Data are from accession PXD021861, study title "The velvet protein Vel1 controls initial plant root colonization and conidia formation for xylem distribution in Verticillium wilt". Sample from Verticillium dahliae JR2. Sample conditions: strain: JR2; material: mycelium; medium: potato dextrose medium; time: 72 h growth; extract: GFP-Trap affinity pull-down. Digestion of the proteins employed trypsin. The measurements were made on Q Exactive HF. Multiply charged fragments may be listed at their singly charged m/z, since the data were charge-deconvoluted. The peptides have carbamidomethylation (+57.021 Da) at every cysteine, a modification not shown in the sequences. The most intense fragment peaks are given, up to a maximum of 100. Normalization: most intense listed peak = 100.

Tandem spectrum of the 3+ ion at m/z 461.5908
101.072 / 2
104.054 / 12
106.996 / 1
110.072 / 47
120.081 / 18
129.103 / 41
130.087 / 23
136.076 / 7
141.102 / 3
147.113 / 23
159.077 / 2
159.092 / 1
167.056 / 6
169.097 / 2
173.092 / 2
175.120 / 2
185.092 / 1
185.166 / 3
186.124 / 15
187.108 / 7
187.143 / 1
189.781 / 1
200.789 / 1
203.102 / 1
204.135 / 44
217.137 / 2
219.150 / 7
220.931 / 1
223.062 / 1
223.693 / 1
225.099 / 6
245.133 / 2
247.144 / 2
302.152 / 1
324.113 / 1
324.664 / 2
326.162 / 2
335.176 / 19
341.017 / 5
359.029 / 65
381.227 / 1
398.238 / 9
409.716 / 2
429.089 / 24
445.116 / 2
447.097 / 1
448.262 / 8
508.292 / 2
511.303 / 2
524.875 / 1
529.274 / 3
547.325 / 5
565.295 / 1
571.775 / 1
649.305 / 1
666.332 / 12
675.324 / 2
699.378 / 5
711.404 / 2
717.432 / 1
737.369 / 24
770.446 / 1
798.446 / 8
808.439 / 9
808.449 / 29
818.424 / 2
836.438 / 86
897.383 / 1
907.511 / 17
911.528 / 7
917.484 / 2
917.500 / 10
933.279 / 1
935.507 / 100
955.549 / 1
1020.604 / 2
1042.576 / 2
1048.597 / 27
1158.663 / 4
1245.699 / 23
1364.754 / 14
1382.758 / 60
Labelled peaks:
147.113	y1+ +K
204.135	y2+ +G
335.176	y3+ +M
448.262	y4+ +L
547.325	y5+ +V
717.432	y7+ +AV
1158.663	y11+
1245.699	y12+ +S
225.099	b2+ +HS
666.332	b6+
737.369	b7+ +A
836.438	b8+ +V
935.507	b9+ +V
1048.597	b10+ +L
129.103	y1-H2O+
130.087	y1-NH3+
186.124	y2-H2O+
187.108	y2-NH3+
649.305	b6-NH3+
324.664	b6-H2O++
818.424	b8-H2O+
409.716	b8-H2O++
917.500	b9-H2O+
808.439	a8+
907.511	a9+
1382.758	precursor+
217.137	LM-CO internal
245.133	LM internal
302.152	LMG internal
104.054	imm. M
110.072	imm. H
Putative peptide: HSLRGDAVVLMGK
Reliability: 0.99
Mods: none
Formula: C59H103N19O17S
Error: +0.4 ppm
Cleavages seen: 9 of 12
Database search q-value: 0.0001
Source protein: 60S acidic ribosomal protein P0 (BJF96_g2166, A0A2J8DVM1)